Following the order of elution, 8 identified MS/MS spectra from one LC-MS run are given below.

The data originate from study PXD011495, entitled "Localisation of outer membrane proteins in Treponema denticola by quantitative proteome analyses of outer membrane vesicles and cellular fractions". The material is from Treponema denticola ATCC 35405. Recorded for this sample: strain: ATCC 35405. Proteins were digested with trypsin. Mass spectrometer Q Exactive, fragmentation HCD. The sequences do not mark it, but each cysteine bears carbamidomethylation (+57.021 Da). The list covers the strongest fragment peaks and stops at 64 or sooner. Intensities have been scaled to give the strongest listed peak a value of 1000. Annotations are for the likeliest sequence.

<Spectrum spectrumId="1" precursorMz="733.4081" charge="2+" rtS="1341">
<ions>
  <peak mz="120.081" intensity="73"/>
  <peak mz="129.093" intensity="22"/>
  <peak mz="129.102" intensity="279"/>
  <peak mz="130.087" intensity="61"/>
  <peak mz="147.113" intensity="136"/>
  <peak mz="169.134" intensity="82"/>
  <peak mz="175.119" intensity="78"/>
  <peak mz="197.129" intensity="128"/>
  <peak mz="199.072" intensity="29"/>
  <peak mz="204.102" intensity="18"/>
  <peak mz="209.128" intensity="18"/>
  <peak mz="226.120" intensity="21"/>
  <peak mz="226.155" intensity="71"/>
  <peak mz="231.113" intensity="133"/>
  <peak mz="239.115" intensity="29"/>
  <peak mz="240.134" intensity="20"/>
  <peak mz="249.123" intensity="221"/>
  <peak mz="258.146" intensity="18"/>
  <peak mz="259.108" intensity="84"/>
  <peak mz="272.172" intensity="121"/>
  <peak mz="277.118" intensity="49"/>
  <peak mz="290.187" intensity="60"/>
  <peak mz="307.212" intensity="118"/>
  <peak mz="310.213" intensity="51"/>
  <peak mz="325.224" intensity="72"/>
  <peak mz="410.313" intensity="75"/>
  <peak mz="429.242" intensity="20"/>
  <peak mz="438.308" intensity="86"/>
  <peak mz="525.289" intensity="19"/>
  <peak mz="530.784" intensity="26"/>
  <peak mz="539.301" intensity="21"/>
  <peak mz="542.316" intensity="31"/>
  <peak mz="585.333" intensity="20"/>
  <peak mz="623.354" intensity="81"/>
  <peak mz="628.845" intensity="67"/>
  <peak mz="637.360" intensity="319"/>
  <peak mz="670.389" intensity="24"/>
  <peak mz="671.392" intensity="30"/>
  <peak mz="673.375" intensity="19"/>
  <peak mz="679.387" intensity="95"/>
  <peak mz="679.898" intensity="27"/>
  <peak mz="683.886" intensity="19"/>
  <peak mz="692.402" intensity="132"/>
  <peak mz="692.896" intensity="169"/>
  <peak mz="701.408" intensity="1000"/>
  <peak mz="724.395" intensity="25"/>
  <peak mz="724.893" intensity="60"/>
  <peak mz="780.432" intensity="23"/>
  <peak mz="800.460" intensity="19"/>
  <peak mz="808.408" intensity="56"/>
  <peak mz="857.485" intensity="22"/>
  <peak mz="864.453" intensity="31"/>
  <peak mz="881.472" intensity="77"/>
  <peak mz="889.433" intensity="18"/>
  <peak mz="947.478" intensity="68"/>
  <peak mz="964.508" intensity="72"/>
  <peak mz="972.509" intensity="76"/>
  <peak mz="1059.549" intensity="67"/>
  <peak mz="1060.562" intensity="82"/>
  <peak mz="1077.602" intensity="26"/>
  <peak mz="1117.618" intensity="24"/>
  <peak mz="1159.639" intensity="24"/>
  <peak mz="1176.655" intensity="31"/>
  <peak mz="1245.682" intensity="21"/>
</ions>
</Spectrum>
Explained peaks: 701.408: p-CH4SO++, 272.172: y(2)+, 307.212: b(3)-H2O+, 438.308: b(4)+, 175.119: y(1)+, 881.472: y(8)+, 410.313: a(4)+, 325.224: b(3)+, 964.508: y(9)-CH4SO+, 226.155: b(2)+, 724.893: p-NH3++, 1176.655: y(11)-CH4SO+, 864.453: y(8)-NH3+, 542.316: y(5)+, 724.395: p-H2O++, 525.289: y(5)-NH3+, 209.128: b(2)-NH3+
Proposed peptides: {"KPVIM[Oxidation]TTHGGRPR": 0.99}
Theoretical neutral mass: 1464.7984 Da
Protein: Citrate lyase alpha chain (citF, Q73M78)

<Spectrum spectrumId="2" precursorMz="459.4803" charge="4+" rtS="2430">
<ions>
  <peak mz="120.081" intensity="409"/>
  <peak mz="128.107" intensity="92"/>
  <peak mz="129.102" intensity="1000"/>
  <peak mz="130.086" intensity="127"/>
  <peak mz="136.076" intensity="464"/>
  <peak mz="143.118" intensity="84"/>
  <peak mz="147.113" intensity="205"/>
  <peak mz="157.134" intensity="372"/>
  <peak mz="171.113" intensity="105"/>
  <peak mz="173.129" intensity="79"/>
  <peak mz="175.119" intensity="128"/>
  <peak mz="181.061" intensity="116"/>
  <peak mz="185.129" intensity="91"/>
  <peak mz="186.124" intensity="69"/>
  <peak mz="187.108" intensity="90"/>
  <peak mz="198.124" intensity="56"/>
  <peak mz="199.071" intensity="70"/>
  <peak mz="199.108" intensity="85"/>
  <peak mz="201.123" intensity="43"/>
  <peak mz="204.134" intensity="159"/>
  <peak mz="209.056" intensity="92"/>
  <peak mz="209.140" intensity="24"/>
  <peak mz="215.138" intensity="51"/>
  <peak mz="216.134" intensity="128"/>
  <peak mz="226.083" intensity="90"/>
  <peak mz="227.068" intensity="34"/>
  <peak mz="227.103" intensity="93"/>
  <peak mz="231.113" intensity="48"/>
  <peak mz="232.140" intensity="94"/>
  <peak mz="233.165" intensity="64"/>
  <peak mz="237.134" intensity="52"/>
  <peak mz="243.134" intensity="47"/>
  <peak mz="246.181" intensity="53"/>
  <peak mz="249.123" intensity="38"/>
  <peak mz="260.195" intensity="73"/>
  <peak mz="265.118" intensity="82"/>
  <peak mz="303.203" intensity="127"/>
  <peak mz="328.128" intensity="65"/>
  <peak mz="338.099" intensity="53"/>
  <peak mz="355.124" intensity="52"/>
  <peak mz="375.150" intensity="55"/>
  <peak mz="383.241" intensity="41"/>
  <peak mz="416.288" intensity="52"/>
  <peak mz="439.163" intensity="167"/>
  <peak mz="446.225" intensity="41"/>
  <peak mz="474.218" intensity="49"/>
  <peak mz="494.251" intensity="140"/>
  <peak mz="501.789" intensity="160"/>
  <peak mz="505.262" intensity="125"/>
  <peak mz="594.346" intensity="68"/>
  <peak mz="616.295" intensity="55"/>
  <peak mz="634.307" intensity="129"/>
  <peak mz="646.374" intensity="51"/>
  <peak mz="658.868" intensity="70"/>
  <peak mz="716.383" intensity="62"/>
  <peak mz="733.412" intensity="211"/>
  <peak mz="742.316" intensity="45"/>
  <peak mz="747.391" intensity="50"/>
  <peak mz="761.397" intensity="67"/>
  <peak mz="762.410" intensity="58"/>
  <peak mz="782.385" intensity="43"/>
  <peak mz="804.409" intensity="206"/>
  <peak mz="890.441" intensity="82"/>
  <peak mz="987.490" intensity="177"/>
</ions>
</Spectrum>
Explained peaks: 129.102: y(1)-H2O+, 136.076: Imm-Y, 120.081: Imm-F, 147.113: y(1)+, 987.490: y(8)+, 494.251: y(8)++, 130.086: y(1)-NH3+, 226.083: b(2)-H2O+, 890.441: y(7)+, 761.397: y(6)+, 246.181: y(2)+, 355.124: b(3)-H2O+, 742.316: int(PEYNTH), 383.241: y(3)+, 227.068: b(2)-NH3+
Proposed peptides: {"ENEFLSKPEYNTHVK": 0.90}
Theoretical neutral mass: 1833.8897 Da

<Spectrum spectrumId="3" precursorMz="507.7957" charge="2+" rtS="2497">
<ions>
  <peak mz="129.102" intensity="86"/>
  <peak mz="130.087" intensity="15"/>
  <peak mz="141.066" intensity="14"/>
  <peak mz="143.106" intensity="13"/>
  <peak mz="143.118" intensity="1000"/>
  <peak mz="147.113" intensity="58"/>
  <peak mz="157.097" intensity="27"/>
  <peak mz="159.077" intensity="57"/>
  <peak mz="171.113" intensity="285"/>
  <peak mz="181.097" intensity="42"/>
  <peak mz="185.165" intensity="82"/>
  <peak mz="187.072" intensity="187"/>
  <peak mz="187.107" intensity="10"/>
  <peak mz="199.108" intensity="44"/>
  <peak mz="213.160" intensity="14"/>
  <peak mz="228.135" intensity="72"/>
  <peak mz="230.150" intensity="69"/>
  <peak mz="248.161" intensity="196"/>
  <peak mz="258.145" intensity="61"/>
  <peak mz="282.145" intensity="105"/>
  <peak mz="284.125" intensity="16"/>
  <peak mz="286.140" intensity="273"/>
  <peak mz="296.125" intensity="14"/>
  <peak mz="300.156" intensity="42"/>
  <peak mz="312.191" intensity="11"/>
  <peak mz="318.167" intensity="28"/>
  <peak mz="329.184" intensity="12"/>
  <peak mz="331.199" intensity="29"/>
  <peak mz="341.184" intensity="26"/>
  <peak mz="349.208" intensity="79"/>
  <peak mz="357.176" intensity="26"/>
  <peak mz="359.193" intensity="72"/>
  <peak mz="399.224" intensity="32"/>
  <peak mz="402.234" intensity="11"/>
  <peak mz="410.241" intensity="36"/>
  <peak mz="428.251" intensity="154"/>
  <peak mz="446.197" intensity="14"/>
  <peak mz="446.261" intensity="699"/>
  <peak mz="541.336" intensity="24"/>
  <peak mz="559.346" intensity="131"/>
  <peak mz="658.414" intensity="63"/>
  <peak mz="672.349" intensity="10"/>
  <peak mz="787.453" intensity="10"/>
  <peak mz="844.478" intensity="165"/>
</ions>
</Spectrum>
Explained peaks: 143.118: a(2)+, 446.261: y(4)+, 171.113: b(2)+, 286.140: int(VGE), 248.161: y(2)+, 187.072: int(GE), 844.478: y(8)+, 428.251: y(4)-H2O+, 559.346: y(5)+, 282.145: int(PTT-H2O), 129.102: y(1)-H2O+, 185.165: int(VL-CO), 349.208: y(3)+, 228.135: b(3)+, 230.150: y(2)-H2O+, 658.414: y(6)+, 147.113: y(1)+, 159.077: int(GE-CO), 199.108: int(PT), 300.156: int(PTT), 181.097: int(PT-H2O), 399.224: int(GEVL), 331.199: y(3)-H2O+, 157.097: int(VG), 357.176: b(4)+, 541.336: y(5)-H2O+, 130.087: y(1)-NH3+, 213.160: int(VL), 329.184: a(4)+, 312.191: int(LPT), 787.453: y(7)+
Proposed peptides: {"AVGEVLPTTK": 0.99}
Theoretical neutral mass: 1013.5757 Da
Protein: Glyceraldehyde-3-phosphate dehydrogenase (gap, Q73MM0)

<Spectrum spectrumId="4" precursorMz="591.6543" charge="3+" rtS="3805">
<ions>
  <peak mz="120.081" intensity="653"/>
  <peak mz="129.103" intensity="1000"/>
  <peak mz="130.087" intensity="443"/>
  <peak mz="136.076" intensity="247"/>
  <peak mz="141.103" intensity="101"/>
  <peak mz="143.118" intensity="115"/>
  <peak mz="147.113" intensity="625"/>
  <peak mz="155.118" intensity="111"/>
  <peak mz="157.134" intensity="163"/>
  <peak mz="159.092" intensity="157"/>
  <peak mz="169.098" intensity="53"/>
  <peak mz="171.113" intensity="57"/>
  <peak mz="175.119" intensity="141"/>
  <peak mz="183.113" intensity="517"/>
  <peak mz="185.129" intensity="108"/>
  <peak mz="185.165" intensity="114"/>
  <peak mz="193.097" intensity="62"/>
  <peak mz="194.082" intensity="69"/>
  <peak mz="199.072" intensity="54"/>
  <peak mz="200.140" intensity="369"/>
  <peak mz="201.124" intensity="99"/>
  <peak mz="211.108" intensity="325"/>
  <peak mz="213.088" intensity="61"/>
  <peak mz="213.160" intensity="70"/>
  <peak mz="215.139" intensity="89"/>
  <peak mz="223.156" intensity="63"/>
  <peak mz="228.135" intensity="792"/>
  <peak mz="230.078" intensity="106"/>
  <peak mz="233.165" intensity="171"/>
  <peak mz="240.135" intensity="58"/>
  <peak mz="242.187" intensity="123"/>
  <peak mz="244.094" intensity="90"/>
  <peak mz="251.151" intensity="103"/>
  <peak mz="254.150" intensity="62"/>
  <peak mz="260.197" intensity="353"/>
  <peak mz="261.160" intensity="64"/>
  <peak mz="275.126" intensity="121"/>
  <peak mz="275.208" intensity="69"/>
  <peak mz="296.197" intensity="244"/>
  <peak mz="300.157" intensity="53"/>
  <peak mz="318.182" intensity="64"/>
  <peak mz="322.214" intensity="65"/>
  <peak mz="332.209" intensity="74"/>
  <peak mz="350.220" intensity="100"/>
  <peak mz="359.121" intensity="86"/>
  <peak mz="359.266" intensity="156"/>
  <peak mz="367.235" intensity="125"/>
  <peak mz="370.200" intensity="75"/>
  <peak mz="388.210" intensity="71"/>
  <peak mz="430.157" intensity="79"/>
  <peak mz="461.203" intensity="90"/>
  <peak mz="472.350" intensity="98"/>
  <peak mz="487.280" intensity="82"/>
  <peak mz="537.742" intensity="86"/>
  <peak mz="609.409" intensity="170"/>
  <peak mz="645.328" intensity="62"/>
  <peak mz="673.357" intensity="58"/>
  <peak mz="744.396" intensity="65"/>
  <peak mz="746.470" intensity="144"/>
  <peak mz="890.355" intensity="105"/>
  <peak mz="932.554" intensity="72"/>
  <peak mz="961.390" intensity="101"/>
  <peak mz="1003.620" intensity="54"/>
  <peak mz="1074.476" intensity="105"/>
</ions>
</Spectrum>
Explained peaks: 129.103: y(1)-H2O+, 228.135: b(2)+, 147.113: y(1)+, 130.087: y(1)-NH3+, 200.140: a(2)+, 260.197: y(2)+, 211.108: b(2)-NH3+, 609.409: y(5)+, 159.092: Imm-W, 359.266: y(3)+, 746.470: y(6)+, 242.187: y(2)-H2O+, 350.220: int(HIV), 472.350: y(4)+, 461.203: int(WHH), 359.121: int(DNE), 487.280: int(HHIV), 430.157: int(ADNE), 932.554: y(7)+, 388.210: int(HHI), 300.157: int(LAD)
Proposed peptides: {"LNLADNEAWHHIVIK": 0.99}
Theoretical neutral mass: 1771.9370 Da
Protein: ABC transporter, permease protein, putative (TDE_1851, Q73LL1)

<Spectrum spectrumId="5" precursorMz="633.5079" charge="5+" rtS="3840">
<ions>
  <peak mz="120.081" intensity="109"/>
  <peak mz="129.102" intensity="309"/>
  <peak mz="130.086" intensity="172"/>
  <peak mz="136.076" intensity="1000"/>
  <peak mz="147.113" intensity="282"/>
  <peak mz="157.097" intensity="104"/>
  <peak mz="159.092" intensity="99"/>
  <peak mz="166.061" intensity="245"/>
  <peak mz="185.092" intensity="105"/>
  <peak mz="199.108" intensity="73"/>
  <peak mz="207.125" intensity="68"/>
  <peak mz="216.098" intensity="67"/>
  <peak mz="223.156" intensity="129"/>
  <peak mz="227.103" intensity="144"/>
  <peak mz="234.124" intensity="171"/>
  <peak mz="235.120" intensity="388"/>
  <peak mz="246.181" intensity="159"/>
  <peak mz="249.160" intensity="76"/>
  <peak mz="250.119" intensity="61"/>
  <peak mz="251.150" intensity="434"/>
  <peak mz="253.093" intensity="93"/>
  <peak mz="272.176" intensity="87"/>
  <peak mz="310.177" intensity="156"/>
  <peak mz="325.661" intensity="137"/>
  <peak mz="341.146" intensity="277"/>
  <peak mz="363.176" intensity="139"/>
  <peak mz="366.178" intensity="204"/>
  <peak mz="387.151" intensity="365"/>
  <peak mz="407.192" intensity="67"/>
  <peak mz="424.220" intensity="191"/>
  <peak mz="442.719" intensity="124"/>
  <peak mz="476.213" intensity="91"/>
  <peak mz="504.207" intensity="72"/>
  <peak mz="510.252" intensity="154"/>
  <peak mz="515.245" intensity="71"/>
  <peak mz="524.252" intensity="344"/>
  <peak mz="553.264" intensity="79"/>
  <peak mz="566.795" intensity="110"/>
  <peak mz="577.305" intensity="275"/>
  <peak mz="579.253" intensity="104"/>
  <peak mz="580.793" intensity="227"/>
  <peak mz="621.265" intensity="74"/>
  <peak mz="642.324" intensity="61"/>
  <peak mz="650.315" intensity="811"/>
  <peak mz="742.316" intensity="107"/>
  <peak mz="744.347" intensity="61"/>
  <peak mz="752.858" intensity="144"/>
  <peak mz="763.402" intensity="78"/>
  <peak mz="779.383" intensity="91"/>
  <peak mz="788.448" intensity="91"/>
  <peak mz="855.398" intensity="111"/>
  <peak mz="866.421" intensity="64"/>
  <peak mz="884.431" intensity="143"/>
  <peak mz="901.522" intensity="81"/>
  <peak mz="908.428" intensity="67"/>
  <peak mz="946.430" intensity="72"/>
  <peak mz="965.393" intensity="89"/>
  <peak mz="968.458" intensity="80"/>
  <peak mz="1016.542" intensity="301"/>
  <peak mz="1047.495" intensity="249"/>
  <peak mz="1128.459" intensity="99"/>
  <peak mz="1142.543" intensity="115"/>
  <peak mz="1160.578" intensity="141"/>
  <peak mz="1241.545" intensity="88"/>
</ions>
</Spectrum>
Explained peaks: 136.076: Imm-Y, 650.315: y(5)+, 235.120: int(PH), 387.151: int(PSSD), 524.252: b(9)++, 129.102: y(1)-H2O+, 147.113: y(1)+, 341.146: int(PEN), 1047.495: b(9)+, 580.793: b(10)++, 424.220: y(3)+, 130.086: y(1)-NH3+, 310.177: y(2)+, 752.858: y(12)++, 227.103: int(PE), 884.431: b(8)+, 1160.578: b(10)+, 363.176: int(PHQ), 325.661: y(5)++, 442.719: b(8)++, 1142.543: y(9)+, 742.316: int(PHQSEY), 185.092: int(PS), 579.253: int(PHQSE), 157.097: int(PS-CO), 553.264: y(4)+, 763.402: y(6)+, 621.265: int(PSSDPH), 199.108: int(PE-CO), 504.207: int(PENY), 515.245: b(9)-H2O++, 207.125: int(PH-CO), 216.098: int(QS), 866.421: b(8)-H2O+, 744.347: y(12)-NH3++
Proposed peptides: {"MKEHSLSAYLIPSSDPHQSEYLPENYK": 0.90}
Theoretical neutral mass: 3162.4968 Da
Protein: Peptidase, M24 family protein (TDE_1482, Q73MM6)
Likely interfering peptide: LHDIWNLEVK [z=2] - 246.181: y(2)+, 251.150: b(2)+, 366.178: b(3)+, 779.383: b(6)+, 901.522: y(7)+, 1016.542: y(8)+

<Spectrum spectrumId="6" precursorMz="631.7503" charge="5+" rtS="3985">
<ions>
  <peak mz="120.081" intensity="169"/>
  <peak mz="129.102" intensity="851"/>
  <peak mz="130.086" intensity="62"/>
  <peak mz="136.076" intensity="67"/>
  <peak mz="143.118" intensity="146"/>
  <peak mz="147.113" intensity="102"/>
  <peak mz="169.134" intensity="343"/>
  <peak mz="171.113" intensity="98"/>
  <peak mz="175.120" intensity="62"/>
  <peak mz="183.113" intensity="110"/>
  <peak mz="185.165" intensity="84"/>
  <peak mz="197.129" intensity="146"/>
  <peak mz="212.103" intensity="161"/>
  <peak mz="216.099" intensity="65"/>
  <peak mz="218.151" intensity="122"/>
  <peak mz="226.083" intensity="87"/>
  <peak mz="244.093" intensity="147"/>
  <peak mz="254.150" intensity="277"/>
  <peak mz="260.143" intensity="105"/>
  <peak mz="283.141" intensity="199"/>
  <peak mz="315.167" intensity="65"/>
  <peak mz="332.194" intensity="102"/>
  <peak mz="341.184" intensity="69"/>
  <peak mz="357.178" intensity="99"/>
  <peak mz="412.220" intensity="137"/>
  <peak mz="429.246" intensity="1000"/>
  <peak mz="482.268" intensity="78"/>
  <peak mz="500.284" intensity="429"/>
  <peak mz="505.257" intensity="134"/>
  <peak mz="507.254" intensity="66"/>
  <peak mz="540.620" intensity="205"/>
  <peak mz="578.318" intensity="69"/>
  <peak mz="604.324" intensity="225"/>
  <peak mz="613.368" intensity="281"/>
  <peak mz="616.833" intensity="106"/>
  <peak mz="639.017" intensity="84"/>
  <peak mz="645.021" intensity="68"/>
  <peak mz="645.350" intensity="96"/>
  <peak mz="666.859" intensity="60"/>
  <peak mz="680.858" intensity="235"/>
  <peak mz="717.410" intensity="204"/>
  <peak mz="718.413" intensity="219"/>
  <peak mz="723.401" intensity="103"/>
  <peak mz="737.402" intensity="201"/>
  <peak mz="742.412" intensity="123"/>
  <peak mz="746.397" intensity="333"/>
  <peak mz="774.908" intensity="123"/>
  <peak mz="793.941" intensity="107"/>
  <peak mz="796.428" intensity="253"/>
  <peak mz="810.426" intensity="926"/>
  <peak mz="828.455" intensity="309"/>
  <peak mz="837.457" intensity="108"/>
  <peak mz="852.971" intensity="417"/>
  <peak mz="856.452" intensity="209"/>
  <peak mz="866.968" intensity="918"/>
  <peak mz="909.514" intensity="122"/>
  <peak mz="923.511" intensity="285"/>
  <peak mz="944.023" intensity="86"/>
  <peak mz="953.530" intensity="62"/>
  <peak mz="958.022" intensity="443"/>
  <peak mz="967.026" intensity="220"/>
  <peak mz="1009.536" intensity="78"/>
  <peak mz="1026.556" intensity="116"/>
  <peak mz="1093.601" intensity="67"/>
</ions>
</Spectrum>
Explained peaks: 429.246: y(4)+, 810.426: b(15)++, 866.968: b(16)++, 129.102: y(1)-H2O+, 958.022: b(18)-H2O++, 500.284: y(5)+, 169.134: int(PV-CO), 746.397: b(13)++, 923.511: b(17)++, 613.368: y(6)+, 254.150: int(PVG), 967.026: b(18)++, 856.452: y(8)+, 540.620: b(15)+++, 283.141: int(PGQ), 212.103: int(PN), 244.093: int(NE), 197.129: int(PV), 143.118: int(GL-CO), 412.220: y(4)-NH3+, 742.412: y(7)+, 774.908: b(14)++, 218.151: y(2)+, 1026.556: y(10)+, 260.143: b(2)+, 147.113: y(1)+, 332.194: y(3)+, 357.178: int(QID), 171.113: int(GL), 645.350: b(18)+++ isotope, 226.083: int(NE-H2O), 1009.536: y(10)-NH3+, 578.318: b(16)+++, 341.184: int(SPVG), 645.021: b(18)+++, 1093.601: b(21)++, 315.167: y(3)-NH3+, 216.099: int(NE-CO), 130.086: y(1)-NH3+
Proposed peptides: {"MKPSRPGQRPQIDGAILSPVGLNELAPNAK": 0.99}
Theoretical neutral mass: 3153.7081 Da
Protein: Dicarboxylate transporter, periplasmic dicarboxylate-binding protein, putative (TDE_1020, Q73NY1)

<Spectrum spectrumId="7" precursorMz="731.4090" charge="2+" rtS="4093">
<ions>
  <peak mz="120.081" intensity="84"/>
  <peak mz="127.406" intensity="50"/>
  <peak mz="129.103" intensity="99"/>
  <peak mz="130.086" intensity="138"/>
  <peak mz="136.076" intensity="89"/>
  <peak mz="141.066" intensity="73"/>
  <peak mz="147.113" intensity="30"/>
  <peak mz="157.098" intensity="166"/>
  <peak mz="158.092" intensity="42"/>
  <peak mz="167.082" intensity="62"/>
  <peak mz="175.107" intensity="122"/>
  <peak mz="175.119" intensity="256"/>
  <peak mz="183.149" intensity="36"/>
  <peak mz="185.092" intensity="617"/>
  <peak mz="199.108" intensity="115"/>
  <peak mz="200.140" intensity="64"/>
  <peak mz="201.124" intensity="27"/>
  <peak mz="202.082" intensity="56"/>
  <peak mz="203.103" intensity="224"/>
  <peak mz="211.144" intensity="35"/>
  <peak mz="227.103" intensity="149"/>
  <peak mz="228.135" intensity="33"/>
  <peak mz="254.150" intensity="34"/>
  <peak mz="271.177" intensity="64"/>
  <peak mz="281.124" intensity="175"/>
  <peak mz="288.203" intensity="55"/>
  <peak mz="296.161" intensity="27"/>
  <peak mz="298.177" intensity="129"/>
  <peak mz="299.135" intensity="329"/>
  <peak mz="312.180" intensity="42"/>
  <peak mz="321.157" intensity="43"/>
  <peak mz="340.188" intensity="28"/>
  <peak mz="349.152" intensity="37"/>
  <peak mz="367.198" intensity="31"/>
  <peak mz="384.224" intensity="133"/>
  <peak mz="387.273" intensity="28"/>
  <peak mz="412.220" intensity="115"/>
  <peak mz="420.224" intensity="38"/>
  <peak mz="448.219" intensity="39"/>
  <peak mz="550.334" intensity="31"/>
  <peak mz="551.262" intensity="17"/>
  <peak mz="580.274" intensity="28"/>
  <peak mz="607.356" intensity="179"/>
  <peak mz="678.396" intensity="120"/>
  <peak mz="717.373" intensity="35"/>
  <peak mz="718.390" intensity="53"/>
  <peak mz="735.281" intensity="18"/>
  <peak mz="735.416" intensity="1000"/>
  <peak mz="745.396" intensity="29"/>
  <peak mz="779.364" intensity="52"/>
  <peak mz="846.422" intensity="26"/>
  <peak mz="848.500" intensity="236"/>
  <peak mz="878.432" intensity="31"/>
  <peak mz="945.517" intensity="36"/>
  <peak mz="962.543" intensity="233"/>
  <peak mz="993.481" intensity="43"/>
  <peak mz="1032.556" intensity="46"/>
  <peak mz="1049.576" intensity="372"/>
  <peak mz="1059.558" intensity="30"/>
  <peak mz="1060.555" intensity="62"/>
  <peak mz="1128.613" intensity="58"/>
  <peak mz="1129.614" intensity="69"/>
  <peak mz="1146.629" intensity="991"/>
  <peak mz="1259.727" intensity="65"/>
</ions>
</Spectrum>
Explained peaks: 735.416: y(7)+, 1146.629: y(11)+, 185.092: b(2)-H2O+, 1049.576: y(10)+, 299.135: int(PSN), 175.119: y(1)+, 848.500: y(8)+, 962.543: y(9)+, 203.103: b(2)+, 607.356: y(5)+, 281.124: int(PSN-H2O), 298.177: b(3)-H2O+, 175.107: a(2)+, 678.396: y(6)+, 412.220: int(LPSN), 136.076: Imm-Y, 1129.614: y(11)-H2O+ isotope, 200.140: int(NI-CO), 271.177: y(2)-NH3+, 1128.613: y(11)-H2O+, 202.082: int(SN), 288.203: y(2)+, 718.390: y(7)-NH3+, 1032.556: y(10)-NH3+, 158.092: y(1)-NH3+, 349.152: int(GAGY), 183.149: int(LP-CO), 945.517: y(9)-NH3+, 211.144: int(LP), 228.135: int(NI), 550.334: y(4)+, 387.273: y(3)+
Proposed peptides: {"TTLPSNIGAGYVLR": 0.99}
Theoretical neutral mass: 1460.7987 Da
Protein: Alanine--tRNA ligase (alaS, P61708)

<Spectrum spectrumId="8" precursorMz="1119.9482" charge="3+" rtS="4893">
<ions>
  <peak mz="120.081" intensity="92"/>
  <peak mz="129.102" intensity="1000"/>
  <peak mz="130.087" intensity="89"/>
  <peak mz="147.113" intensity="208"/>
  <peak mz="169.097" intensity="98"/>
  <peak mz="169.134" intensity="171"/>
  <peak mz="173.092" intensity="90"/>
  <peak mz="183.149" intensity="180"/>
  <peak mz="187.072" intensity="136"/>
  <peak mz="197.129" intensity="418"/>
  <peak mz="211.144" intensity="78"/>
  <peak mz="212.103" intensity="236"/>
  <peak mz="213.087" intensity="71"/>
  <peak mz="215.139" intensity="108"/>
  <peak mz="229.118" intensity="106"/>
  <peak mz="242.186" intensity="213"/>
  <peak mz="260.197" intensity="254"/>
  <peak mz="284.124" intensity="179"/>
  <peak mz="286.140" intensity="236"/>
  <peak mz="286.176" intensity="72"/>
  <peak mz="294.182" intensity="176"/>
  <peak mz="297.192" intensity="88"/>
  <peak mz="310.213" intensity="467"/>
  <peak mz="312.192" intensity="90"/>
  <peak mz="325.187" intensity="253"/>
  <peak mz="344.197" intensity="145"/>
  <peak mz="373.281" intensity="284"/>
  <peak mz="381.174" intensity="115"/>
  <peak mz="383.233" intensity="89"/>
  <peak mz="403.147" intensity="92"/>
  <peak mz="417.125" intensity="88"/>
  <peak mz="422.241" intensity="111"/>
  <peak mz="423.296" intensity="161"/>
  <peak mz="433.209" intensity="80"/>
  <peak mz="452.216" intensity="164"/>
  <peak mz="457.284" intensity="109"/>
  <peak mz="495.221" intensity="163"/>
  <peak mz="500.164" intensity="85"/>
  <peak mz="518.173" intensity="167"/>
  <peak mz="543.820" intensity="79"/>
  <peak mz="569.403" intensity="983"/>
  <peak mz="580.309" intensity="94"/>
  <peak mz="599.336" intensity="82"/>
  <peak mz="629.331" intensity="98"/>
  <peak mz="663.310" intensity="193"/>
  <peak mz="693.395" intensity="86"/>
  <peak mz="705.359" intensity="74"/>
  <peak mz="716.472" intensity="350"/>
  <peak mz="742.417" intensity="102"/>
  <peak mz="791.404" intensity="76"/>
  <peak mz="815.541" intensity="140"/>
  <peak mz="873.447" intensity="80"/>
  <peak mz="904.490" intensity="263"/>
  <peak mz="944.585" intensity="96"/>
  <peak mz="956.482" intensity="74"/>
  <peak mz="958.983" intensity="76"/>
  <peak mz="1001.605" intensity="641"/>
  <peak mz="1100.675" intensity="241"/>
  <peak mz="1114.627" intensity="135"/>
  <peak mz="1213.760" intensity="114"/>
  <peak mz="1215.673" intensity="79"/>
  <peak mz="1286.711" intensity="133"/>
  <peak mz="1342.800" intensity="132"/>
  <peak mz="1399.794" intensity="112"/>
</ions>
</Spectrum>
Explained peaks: 129.102: y(1)-H2O+, 569.403: y(5)+, 1001.605: y(9)+, 310.213: int(PVI), 197.129: b(4)-NH3++, 716.472: y(6)+, 373.281: y(3)+, 904.490: b(9)+, 260.197: y(2)+, 325.187: int(NPI), 1100.675: y(10)+, 212.103: int(PN), 286.140: int(VGE), 242.186: b(2)+, 147.113: y(1)+, 183.149: int(PI-CO), 284.124: int(APD), 294.182: int(PIT-H2O), 452.216: int(PAPDA), 495.221: int(PDAPN), 423.296: int(PVIL), 344.197: int(VFP), 815.541: y(7)+, 187.072: int(DA), 1114.627: b(11)+, 1286.711: b(13)+, 1342.800: y(12)+, 381.174: int(PAPD), 1213.760: y(11)+, 1399.794: b(14)+, 422.241: int(PNPI), 457.284: int(FPVI), 215.139: int(IT), 229.118: int(VE), 742.417: b(15)-NH3++, 169.097: int(PA), 944.585: y(8)+, 403.147: int(TGED), 120.081: Imm-F, 173.092: int(TA), 312.192: int(PIT), 130.087: y(1)-NH3+, 417.125: int(GEDD), 297.192: int(KPA), 693.395: b(7)+, 599.336: b(12)-H2O++, 433.209: int(GEVF), 1215.673: b(12)+, 211.144: int(PI), 958.983: b(19)++, 286.176: int(ITA), 213.087: int(PD)
Proposed peptides: {"IKPAPDAPNPITALTGEDDVELVGEVFPVILK": 0.99}
Theoretical neutral mass: 3356.8119 Da
Protein: Lipoprotein, putative (TDE_1021, Q73NY0)